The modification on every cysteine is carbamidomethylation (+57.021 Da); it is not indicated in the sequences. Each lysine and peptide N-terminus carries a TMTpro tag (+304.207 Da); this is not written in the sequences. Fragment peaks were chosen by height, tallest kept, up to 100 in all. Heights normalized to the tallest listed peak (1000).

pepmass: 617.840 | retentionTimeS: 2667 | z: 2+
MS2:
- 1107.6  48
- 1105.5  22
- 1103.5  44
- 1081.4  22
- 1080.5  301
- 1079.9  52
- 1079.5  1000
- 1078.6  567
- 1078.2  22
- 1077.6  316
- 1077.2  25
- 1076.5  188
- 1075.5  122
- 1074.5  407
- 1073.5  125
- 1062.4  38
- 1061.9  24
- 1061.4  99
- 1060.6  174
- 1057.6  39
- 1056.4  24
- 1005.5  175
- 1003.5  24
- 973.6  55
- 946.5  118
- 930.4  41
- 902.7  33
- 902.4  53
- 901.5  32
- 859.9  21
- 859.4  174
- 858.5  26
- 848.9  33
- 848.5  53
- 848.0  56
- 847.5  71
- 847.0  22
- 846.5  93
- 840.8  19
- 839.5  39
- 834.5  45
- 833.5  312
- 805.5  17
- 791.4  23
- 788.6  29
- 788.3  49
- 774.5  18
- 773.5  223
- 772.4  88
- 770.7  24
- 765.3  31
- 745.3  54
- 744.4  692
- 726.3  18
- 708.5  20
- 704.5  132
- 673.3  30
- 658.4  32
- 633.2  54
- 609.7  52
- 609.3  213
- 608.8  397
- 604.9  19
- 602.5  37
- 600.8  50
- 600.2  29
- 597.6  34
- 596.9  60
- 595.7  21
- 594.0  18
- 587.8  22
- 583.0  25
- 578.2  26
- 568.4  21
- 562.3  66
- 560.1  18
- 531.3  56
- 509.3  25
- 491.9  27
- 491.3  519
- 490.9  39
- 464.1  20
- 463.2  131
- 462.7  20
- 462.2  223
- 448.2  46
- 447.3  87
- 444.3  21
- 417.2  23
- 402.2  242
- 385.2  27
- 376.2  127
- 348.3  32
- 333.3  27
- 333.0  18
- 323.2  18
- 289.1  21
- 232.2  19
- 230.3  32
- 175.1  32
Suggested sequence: ADAAAELNR (prob. 0.99)
Modified residues: only the fixed ones | Matched intensity: 35% | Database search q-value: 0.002 | Protein: Uncharacterized protein (KY5_6405c, A0A291QIZ3)
Matched peaks:
mz,ion
175.1,y1
289.1,y2
348.3,a1
376.2,b1
385.2,y3-NH3
402.2,y3
491.3,b2
531.3,y4
562.3,b3
608.8,prec-H2O++
633.2,b4
673.3,y6
704.5,b5
744.4,y7
745.3,y7 isotope
833.5,b6
834.5,b6 isotope
859.4,y8
946.5,b7
1060.6,b8
1061.4,b8 isotope

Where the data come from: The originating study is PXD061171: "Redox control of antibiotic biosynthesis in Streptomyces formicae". Organism of origin: Streptomyces formicae. Experimental condition: material: whole-cell biomass; medium: SFM agar; time: 5 days growth. Digestion protease: trypsin. The spectra come from Orbitrap Eclipse, and fragmentation was by CID. MS2 resolution: low (0.5 m/z tolerance).